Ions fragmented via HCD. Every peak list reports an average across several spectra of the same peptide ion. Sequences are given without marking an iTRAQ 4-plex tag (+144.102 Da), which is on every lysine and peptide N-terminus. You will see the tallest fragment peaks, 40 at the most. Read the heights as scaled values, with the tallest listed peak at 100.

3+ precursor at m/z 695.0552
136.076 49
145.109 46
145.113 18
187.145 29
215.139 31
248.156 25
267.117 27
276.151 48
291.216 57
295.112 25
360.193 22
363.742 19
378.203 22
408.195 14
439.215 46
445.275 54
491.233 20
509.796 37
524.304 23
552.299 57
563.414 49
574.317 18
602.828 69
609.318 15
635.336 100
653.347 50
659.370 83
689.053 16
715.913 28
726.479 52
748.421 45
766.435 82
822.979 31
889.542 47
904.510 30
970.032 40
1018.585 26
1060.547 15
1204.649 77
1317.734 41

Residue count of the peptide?
13 residues long.

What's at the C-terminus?
K, lysine.

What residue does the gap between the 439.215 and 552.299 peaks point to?
Spacing 113.084 -> leucine or isoleucine (L/I), residue mass 113.084.

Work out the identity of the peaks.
{"291.216": "y(1) +K", "563.414": "y(2) +K", "726.479": "y(3) +Y", "363.742": "y(3)^2", "889.542": "y(4) +Y", "445.275": "y(4)^2", "1018.585": "y(5) +E", "509.796": "y(5)^2", "574.317": "y(6)^2 +E", "1204.649": "y(7) +G", "602.828": "y(7)^2", "1317.734": "y(8) +L", "659.370": "y(8)^2", "715.913": "y(9)^2 +I", "822.979": "y(11)^2 +LT", "904.510": "y(12)^2 +Y", "276.151": "b(1) +M", "439.215": "b(2) +Y", "552.299": "b(3) +L", "653.347": "b(4) +T", "766.435": "b(5) +I", "635.336": "b(4)-H2O", "748.421": "b(5)-H2O", "248.156": "a(1)", "524.304": "a(3)", "689.053": "parent-H2O^3", "187.145": "internal LT-CO", "215.139": "internal LT", "360.193": "internal YLT-H2O", "378.203": "internal YLT", "136.076": "immonium Y", "145.109": "intact tag"}

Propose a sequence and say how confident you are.
1. MYLTILGEEYYKK: 0.99

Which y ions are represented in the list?
y1, y2, y3, y4, y5, y6, y7, y8, y9, y11 and y12.

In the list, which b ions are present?
b1, b2, b3, b4 and b5.

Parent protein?
Aminopeptidase N (M1AAP, O96935), residues 589 to 601.

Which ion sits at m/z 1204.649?
That's y(7) at m/z 1204.649, in other words the last 7 residues (GEEYYKK), charge 1+.